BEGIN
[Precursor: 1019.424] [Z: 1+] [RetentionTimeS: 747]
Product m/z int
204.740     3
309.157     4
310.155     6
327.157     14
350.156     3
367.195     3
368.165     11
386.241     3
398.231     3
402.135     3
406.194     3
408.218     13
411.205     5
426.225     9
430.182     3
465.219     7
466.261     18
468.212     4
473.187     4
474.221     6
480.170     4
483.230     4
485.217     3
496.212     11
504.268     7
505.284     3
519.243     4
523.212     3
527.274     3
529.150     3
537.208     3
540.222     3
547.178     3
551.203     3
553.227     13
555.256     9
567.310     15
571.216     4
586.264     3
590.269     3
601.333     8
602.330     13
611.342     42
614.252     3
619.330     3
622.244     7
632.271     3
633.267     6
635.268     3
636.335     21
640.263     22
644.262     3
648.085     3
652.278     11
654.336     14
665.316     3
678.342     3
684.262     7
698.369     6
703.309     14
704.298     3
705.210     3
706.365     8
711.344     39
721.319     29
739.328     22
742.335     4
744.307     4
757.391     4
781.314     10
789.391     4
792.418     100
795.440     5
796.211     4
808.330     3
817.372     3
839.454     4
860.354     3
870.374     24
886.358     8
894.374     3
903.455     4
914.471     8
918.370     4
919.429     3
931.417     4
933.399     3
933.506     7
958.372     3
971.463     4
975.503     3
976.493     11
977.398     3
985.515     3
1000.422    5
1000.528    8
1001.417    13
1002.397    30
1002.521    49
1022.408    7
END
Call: THEQGSVMM (0.99)
Modified residues: none; Calculated monoisotopic mass: 1018.4212 Da; Bonds covered: 8 of 8; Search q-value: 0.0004; Protein's organism: Homo sapiens; Residues whose order the peaks leave open: none
What each peak is: 652.278 [y6], 781.314 [y7 +E], 918.370 [y8 +H], 496.212 [b4], 553.227 [b5 +G], 640.263 [b6 +S], 739.328 [b7 +V], 870.374 [b8 +M], 622.244 [b6-H2O], 721.319 [b7-H2O], 468.212 [a4], 711.344 [a7], 1001.417 [prec-H2O], 1002.397 [prec-NH3]

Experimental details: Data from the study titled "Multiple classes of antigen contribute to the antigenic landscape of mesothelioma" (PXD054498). The sample was prepared from Homo sapiens. Sample conditions: material: pleural effusion cells; clinical group: epithelioid malignant pleural mesothelioma; extract: HLA class I peptides (W6/32 immunoprecipitation). Data were acquired on peptides that had not been treated with a protease. The measurements were made on Bruker Daltonics timsTOF series.